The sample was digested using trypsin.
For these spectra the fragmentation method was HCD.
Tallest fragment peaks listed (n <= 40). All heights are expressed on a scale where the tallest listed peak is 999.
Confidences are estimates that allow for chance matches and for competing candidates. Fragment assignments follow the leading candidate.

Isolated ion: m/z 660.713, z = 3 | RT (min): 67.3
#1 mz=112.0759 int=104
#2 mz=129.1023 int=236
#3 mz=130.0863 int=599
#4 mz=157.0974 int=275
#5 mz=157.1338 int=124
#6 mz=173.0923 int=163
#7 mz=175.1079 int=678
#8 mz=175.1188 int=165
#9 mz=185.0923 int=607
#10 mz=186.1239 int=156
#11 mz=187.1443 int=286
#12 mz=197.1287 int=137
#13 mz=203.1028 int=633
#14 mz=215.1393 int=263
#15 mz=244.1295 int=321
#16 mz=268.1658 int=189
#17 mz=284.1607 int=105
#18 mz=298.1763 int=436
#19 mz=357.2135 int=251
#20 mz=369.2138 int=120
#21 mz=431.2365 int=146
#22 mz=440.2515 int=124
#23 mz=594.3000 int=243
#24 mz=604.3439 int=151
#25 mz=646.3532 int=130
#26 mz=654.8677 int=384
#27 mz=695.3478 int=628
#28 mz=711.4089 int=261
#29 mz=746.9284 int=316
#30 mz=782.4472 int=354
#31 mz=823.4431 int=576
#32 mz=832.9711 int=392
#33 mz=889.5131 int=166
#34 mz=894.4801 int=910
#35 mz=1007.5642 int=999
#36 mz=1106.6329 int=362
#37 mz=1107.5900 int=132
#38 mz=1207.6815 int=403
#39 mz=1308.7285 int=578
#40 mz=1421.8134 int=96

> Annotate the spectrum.
m/z 175.1188: y1
m/z 431.2365: y5
m/z 594.3000: y6
m/z 695.3478: y7
m/z 823.4431: y8
m/z 894.4801: y9
m/z 1007.5642: y10
m/z 1106.6329: y11
m/z 1207.6815: y12
m/z 604.3439: y12++
m/z 1308.7285: y13
m/z 654.8677: y13++
m/z 1421.8134: y14
m/z 711.4089: y14++
m/z 746.9284: y15++
m/z 782.4472: y16++
m/z 832.9711: y17++
m/z 889.5131: y18++
m/z 203.1028: b2
m/z 646.3532: y13-NH3++
m/z 185.0923: b2-H2O
m/z 298.1763: b3-H2O
m/z 175.1079: a2
m/z 173.0923: TA internal
m/z 187.1443: TL-CO internal
m/z 197.1287: TL-H2O internal
m/z 215.1393: TL internal
m/z 244.1295: TAA internal
m/z 357.2135: LTAA internal

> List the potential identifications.
TTLTAAITTVLAKTYGGAAR, probability 0.99

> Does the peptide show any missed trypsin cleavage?
The sequence shows 1: after K13.

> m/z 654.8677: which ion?
The peak at m/z 654.8677 belongs to y13++, i.e. the last 13 residues (TTVLAKTYGGAAR), charge 2+.

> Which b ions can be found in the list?
b2.

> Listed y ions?
y1, y5, y6, y7, y8, y9, y10, y11, y12, y13, y14, y15, y16, y17 and y18.